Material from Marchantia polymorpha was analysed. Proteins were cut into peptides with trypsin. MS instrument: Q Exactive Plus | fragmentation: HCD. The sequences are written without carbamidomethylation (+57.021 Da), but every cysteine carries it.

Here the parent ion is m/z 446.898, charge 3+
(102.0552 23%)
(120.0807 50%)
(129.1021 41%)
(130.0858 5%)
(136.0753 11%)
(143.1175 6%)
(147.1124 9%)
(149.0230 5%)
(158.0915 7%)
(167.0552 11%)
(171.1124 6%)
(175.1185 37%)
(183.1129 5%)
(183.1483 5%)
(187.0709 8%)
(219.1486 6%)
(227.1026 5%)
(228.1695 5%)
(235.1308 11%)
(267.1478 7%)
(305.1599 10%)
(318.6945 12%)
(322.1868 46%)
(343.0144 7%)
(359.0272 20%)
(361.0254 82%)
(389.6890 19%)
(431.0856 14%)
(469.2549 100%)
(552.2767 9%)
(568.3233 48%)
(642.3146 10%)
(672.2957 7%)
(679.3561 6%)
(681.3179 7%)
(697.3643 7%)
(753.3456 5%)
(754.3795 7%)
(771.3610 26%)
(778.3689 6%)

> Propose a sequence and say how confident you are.
VKGQDGGEVFFR, near certain

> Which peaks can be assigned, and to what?
469.2549 y3, 120.0807 imm. F, 568.3233 y4, 322.1868 y2, 175.1185 y1, 771.3610 b8, 102.0552 imm. E, 235.1308 y3++, 642.3146 b7, 305.1599 y2-NH3, 187.0709 internal GE, 158.0915 y1-NH3, 697.3643 y5, 754.3795 y6, 679.3561 y5-H2O, 753.3456 b8-H2O, 228.1695 b2

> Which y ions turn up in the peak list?
y1, y2, y3, y4, y5 and y6.

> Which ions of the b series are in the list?
b2, b7 and b8.

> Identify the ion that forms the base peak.
Assignment for m/z 469.2549: y3, i.e. the last 3 residues (FFR), charge 1+.